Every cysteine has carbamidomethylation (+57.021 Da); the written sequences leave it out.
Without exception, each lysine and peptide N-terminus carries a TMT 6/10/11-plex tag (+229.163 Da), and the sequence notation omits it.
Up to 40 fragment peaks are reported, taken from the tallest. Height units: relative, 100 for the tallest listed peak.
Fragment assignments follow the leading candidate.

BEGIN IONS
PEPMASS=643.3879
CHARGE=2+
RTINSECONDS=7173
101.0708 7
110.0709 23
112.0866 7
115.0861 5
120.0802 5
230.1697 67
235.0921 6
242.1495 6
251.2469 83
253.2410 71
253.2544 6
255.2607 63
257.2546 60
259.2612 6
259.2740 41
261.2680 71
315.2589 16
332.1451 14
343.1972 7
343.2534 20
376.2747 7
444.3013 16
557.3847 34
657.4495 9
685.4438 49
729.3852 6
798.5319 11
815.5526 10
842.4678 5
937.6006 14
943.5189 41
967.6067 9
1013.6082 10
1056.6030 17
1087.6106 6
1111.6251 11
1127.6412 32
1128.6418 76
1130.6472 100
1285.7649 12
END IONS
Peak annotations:
* 235.0921 = y2
* 332.1451 = y3
* 729.3852 = y6
* 842.4678 = y7
* 943.5189 = y8
* 343.2534 = b1
* 444.3013 = b2
* 557.3847 = b3
* 685.4438 = b4
* 798.5319 = b5
* 937.6006 = b6-NH3
* 315.2589 = a1
* 657.4495 = a4
* 1285.7649 = prec
* 343.1972 = TLQ internal
* 101.0708 = imm Q
* 112.0866 = imm R-NH3
* 230.1697 = tag ion
Ranked matches:
1. ITLQIRPTD (99%)
PTMs: only the fixed ones
Calculated mass: 1284.7604 Da
Precursor mass error: +0.6 ppm
Matched intensity: 32%
Backbone bonds with an ion: 7 of 8
Source protein: Centriolar protein POC1 (MGAL_10B091390, A0A8B6GCW0)
Location: 465-473
Organism: Mytilus galloprovincialis
Observed mass: 1284.761 Da

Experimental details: Biological source: Mytilus galloprovincialis. The peptides come from proteins digested with trypsin. Acquisition instrument: LTQ Orbitrap Elite.